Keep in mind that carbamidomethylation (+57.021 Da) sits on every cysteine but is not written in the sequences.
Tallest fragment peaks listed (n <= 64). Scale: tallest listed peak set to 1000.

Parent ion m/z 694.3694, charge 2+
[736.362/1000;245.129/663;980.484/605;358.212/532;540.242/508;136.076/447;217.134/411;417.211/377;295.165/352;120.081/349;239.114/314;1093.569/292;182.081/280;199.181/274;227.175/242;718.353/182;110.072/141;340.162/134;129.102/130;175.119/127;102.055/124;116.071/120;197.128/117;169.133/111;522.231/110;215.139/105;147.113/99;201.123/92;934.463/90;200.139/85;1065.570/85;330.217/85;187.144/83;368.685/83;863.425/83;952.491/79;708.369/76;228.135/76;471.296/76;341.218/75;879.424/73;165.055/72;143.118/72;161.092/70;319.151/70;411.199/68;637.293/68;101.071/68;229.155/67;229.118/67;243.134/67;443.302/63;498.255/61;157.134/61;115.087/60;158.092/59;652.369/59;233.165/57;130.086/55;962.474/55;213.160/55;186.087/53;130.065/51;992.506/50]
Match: THTAEPVPFLLY [almost certain]
Modified residues: none | Bond coverage: 10 of 11 | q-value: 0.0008 | Protein: Proposed homoserine kinase (Cthe_1292, A3DEZ5)
Interpreted peaks:
[736.362/1000 b7;245.129/663 int PF;980.484/605 b9;358.212/532 int PFL;540.242/508 b5;136.076/447 imm(Y);217.134/411 int PF-CO;417.211/377 b8++;295.165/352 y2;120.081/349 imm(F);239.114/314 b2;1093.569/292 b10;182.081/280 y1;199.181/274 int LL-CO;227.175/242 int LL;718.353/182 b7-H2O;110.072/141 imm(H);340.162/134 b3;129.102/130 n/a;175.119/127 n/a;102.055/124 imm(E);116.071/120 n/a;197.128/117 int PV;169.133/111 int PV-CO;522.231/110 b5-H2O;215.139/105 n/a;147.113/99 n/a;201.123/92 n/a;934.463/90 n/a;200.139/85 n/a;1065.570/85 a10;330.217/85 n/a;187.144/83 n/a;368.685/83 b7++;863.425/83 n/a;952.491/79 a9;708.369/76 a7;228.135/76 n/a;471.296/76 int PFLL;341.218/75 n/a;879.424/73 n/a;165.055/72 n/a;143.118/72 n/a;161.092/70 n/a;319.151/70 b6++;411.199/68 b4;637.293/68 b6;101.071/68 n/a;229.155/67 n/a;229.118/67 n/a;243.134/67 n/a;443.302/63 n/a;498.255/61 n/a;157.134/61 n/a;115.087/60 n/a;158.092/59 n/a;652.369/59 y5;233.165/57 n/a;130.086/55 n/a;962.474/55 b9-H2O;213.160/55 n/a;186.087/53 n/a;130.065/51 n/a;992.506/50 n/a]

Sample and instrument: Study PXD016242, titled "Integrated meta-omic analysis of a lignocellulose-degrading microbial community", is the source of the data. A cellulose-degrading, methane-producing microbial consortium (SEM1b) enriched from a biogas reactor was grown on spruce cellulose and sampled over its life cycle at eight time points in triplicate flasks. Metaproteomics, with metatranscriptomics and metabolomics, was used to estimate absolute protein and RNA levels and protein-to-RNA ratios per population over time. Experimental condition: organism: SEM1b microbial consortium (Ruminiclostridium thermocellum, Coprothermobacter proteolyticus, Methanothermobacter thermautotrophicus and others); material: cells from culture; medium: spruce cellulose medium; time: 38 h. enzyme=trypsin. Tandem mass spectra were obtained on Q Exactive by means of HCD fragmentation.